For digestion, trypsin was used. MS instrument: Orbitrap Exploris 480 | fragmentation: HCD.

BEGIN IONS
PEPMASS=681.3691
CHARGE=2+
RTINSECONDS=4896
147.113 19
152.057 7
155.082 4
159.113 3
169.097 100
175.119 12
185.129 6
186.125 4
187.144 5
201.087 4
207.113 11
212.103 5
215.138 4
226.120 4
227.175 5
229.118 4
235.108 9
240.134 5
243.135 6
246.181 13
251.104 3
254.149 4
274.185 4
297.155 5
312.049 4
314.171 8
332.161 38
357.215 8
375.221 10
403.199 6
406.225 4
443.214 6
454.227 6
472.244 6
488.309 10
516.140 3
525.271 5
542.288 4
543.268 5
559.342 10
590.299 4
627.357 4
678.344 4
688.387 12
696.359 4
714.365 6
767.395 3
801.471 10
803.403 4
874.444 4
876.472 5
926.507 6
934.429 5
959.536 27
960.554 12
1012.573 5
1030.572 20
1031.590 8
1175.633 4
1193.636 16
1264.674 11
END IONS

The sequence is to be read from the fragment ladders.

Precursor record: m/z 681.3691 | charge 2+ | neutral mass 1360.724 Da.

Starting from water plus a proton (19.018), the y series reads from the C-terminus:
y1 147.113: +128.095 = K
y2 246.181: +99.068 = V
y3 375.221: +129.040 = E
y4 488.309: +113.088 = L/I
y5 559.342: +71.033 = A
y6 688.387: +129.045 = E
y7 801.471: +113.084 = L/I
y9 959.536: +158.065 = perhaps A + S, or G + T (order unknown)
y10 1030.572: +71.036 = A
y11 1193.636: +163.064 = Y
y12 1264.674: +71.038 = A
Difference between MH+ and the last y ion: 97.06 = P

b series, N-terminal residue first, counted from a proton (1.007):
b2 169.097: +168.090 = perhaps A + P (order unknown)
b3 332.161: +163.064 = Y
b4 403.199: +71.038 = A
b? 803.403: +400.204 = a gap that this step does not resolve
b? 874.444: +71.041 = A

These steps get as far as PAYA{158.065}LEALEVK, leaving the gaps open. Each L may be isoleucine.

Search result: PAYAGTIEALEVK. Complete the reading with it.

158.065 = GT (calculated 158.069)
The whole peptide comes to 1360.724 Da, against 1360.724 measured.

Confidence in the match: near certain, 99%
Peak assignments: 147.113 is y1, 169.097 is b2, 185.129 is int. AL, 187.144 is int. TI-CO, 201.087 is int. EA, 207.113 is int. AY-CO, 215.138 is int. TI, 229.118 is int. EV, 235.108 is int. AY, 243.135 is int. IE, 246.181 is y2, 314.171 is int. IEA, 332.161 is b3, 357.215 is y3-H2O, 375.221 is y3, 403.199 is b4, 443.214 is int. EALE, 488.309 is y4, 559.342 is y5, 688.387 is y6, 801.471 is y7, 803.403 is b8, 874.444 is b9, 959.536 is y9, 1012.573 is y10-H2O, 1030.572 is y10, 1175.633 is y11-H2O, 1193.636 is y11, 1264.674 is y12